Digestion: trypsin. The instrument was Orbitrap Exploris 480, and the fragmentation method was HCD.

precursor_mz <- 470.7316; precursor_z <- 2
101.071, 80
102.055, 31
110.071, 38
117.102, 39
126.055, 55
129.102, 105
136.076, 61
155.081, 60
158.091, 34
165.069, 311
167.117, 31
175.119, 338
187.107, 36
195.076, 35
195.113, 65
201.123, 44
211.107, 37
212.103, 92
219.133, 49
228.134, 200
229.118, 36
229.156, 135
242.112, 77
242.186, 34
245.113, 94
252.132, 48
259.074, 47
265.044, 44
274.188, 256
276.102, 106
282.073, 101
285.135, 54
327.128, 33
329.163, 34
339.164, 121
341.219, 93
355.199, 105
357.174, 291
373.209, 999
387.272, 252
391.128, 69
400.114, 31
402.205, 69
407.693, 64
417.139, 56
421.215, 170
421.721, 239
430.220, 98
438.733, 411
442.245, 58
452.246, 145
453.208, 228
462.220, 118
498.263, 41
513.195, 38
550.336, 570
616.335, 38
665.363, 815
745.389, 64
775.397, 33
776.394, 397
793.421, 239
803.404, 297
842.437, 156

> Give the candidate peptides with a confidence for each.
M(ox)QDYLVR, probability 99%

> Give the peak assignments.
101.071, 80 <imm Q>
102.055, 31 <unknown>
110.071, 38 <unknown>
117.102, 39 <unknown>
126.055, 55 <unknown>
129.102, 105 <unknown>
136.076, 61 <imm Y>
155.081, 60 <unknown>
158.091, 34 <y1-NH3>
165.069, 311 <unknown>
167.117, 31 <unknown>
175.119, 338 <y1>
187.107, 36 <unknown>
195.076, 35 <unknown>
195.113, 65 <unknown>
201.123, 44 <unknown>
211.107, 37 <unknown>
212.103, 92 <b2-CH4SO>
219.133, 49 <unknown>
228.134, 200 <unknown>
229.118, 36 <unknown>
229.156, 135 <unknown>
242.112, 77 <unknown>
242.186, 34 <unknown>
245.113, 94 <unknown>
252.132, 48 <unknown>
259.074, 47 <b2-NH3>
265.044, 44 <unknown>
274.188, 256 <y2>
276.102, 106 <b2>
282.073, 101 <unknown>
285.135, 54 <unknown>
327.128, 33 <b3-CH4SO>
329.163, 34 <unknown>
339.164, 121 <unknown>
341.219, 93 <unknown>
355.199, 105 <unknown>
357.174, 291 <unknown>
373.209, 999 <unknown>
387.272, 252 <y3>
391.128, 69 <b3>
400.114, 31 <unknown>
402.205, 69 <unknown>
407.693, 64 <unknown>
417.139, 56 <unknown>
421.215, 170 <unknown>
421.721, 239 <unknown>
430.220, 98 <unknown>
438.733, 411 <parent-CH4SO 2+>
442.245, 58 <unknown>
452.246, 145 <unknown>
453.208, 228 <unknown>
462.220, 118 <parent-NH3 2+>
498.263, 41 <unknown>
513.195, 38 <unknown>
550.336, 570 <y4>
616.335, 38 <unknown>
665.363, 815 <y5>
745.389, 64 <unknown>
775.397, 33 <unknown>
776.394, 397 <y6-NH3>
793.421, 239 <y6>
803.404, 297 <unknown>
842.437, 156 <unknown>

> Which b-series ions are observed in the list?
b2 and b3.

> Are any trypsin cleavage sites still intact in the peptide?
No site was missed.

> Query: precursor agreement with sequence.
Theoretical m/z 470.7315; mass error +0.3 ppm.

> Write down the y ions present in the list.
y1, y2, y3, y4, y5 and y6.